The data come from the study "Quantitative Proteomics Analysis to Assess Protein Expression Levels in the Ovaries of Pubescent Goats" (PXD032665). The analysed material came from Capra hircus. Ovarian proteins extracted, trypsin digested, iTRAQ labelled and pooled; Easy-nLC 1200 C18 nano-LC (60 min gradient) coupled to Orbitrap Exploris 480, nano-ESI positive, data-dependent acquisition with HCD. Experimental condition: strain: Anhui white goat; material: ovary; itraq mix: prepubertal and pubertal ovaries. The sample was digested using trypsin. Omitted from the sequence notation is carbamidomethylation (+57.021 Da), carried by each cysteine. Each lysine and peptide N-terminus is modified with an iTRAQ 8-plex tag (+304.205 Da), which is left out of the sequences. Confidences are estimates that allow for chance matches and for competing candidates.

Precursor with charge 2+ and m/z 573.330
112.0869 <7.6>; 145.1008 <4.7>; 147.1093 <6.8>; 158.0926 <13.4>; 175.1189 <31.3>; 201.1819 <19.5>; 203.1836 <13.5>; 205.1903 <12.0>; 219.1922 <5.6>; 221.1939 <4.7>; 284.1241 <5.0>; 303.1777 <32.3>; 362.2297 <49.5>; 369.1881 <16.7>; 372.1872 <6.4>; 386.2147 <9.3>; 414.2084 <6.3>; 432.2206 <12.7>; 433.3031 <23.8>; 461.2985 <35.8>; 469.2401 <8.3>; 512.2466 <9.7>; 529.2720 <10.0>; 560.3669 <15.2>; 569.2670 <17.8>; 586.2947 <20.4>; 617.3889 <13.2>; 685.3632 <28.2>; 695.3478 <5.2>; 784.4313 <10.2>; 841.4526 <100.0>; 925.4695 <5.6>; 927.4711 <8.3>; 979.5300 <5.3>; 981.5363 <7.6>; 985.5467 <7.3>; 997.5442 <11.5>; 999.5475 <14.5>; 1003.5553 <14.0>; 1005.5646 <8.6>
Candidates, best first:
1. GVVGEPQR, 70%
2. GVVGPEQR, 30%
Ion assignments (top candidate):
112.0869 <7.6> imm. R-NH3; 145.1008 <4.7> unassigned; 147.1093 <6.8> unassigned; 158.0926 <13.4> y1-NH3; 175.1189 <31.3> y1; 201.1819 <19.5> unassigned; 203.1836 <13.5> unassigned; 205.1903 <12.0> unassigned; 219.1922 <5.6> unassigned; 221.1939 <4.7> unassigned; 284.1241 <5.0> int. GEP; 303.1777 <32.3> y2; 362.2297 <49.5> b1; 369.1881 <16.7> unassigned; 372.1872 <6.4> unassigned; 386.2147 <9.3> unassigned; 414.2084 <6.3> unassigned; 432.2206 <12.7> unassigned; 433.3031 <23.8> a2; 461.2985 <35.8> b2; 469.2401 <8.3> unassigned; 512.2466 <9.7> y4-NH3; 529.2720 <10.0> y4; 560.3669 <15.2> b3; 569.2670 <17.8> y5-NH3; 586.2947 <20.4> y5; 617.3889 <13.2> b4; 685.3632 <28.2> y6; 695.3478 <5.2> unassigned; 784.4313 <10.2> y7; 841.4526 <100.0> unassigned; 925.4695 <5.6> unassigned; 927.4711 <8.3> unassigned; 979.5300 <5.3> unassigned; 981.5363 <7.6> unassigned; 985.5467 <7.3> unassigned; 997.5442 <11.5> unassigned; 999.5475 <14.5> unassigned; 1003.5553 <14.0> unassigned; 1005.5646 <8.6> unassigned